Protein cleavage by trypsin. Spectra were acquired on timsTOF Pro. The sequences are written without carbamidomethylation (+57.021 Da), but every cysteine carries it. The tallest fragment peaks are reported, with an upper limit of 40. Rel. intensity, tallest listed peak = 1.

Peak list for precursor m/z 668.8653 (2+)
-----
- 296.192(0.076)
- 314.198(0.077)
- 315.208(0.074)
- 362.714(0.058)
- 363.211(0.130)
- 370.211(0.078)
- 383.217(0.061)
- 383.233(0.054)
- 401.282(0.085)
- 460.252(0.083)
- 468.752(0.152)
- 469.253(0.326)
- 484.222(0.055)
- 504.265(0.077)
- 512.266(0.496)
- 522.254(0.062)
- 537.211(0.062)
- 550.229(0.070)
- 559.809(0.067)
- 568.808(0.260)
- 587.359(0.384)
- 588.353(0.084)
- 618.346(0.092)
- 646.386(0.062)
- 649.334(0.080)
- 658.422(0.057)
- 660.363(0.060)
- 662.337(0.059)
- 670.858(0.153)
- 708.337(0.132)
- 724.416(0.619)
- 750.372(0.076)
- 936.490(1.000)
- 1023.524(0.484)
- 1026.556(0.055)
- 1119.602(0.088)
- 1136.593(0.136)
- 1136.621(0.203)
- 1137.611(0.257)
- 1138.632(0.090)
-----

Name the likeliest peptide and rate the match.
TVLSPDHWILR
Certainty: 0.99

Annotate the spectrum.
- 936.49: y7
- 724.42: y5
- 512.27: y8(2+)
- 1023.52: y8
- 587.36: y4
- 568.81: y9(2+)
- 468.75: y7(2+)
- 618.35: y10(2+)
- 401.28: y3
- 296.19: b3-H2O
- 750.37: b7
- 559.81: y9-H2O(2+)
- 362.71: y5(2+)

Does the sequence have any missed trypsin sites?
Count: 0.